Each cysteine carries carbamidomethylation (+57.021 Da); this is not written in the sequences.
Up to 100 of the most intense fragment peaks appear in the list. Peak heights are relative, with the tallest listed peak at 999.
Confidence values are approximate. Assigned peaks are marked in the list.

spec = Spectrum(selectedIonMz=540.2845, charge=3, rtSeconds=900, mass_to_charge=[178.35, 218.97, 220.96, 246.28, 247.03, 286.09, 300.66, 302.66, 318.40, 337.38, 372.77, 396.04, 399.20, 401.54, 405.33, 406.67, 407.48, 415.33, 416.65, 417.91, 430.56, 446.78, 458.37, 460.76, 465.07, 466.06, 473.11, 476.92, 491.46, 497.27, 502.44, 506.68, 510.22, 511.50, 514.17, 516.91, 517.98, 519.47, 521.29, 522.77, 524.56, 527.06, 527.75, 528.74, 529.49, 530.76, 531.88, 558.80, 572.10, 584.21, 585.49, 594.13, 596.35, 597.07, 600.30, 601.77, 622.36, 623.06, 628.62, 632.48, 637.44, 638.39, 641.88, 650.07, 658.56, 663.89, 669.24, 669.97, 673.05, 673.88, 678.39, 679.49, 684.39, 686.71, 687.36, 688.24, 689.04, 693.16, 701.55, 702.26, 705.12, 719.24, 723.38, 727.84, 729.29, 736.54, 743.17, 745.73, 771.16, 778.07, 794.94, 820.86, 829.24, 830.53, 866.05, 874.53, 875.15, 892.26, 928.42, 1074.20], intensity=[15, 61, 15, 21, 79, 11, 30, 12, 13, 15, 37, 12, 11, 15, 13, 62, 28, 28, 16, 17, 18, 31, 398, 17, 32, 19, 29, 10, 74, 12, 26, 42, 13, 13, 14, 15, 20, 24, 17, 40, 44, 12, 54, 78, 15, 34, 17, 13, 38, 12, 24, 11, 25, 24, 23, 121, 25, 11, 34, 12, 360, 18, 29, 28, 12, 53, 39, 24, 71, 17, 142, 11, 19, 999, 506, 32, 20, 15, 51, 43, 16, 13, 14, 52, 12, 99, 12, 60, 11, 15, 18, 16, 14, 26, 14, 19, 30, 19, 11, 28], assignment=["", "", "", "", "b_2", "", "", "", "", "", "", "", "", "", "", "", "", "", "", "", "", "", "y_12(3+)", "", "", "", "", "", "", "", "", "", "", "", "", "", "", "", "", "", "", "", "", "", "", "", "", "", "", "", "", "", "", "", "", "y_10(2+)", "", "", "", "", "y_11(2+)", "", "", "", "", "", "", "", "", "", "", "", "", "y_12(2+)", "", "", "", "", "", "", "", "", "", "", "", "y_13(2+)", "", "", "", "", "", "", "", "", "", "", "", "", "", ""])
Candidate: FVVAKESNAHQNFK
Estimated probability: 0.99
Mods: none
Molecular formula: C73H111N21O21
Error: +3.3 ppm
Organism: Trichococcus patagoniensis
Order not fixed by the main ion series: K5-K14

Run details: The sample originates from Trichococcus patagoniensis. Sample details: strain: DSM 18806T; material: cells; treatment: growth at 30 °C; extract: French press lysate, in-gel tryptic digest; fraction: gel slice c. Digestion enzyme: trypsin. Acquisition details: instrument LTQ Orbitrap, fragmentation CID. The fragment scans are low resolution (about ±0.5 m/z).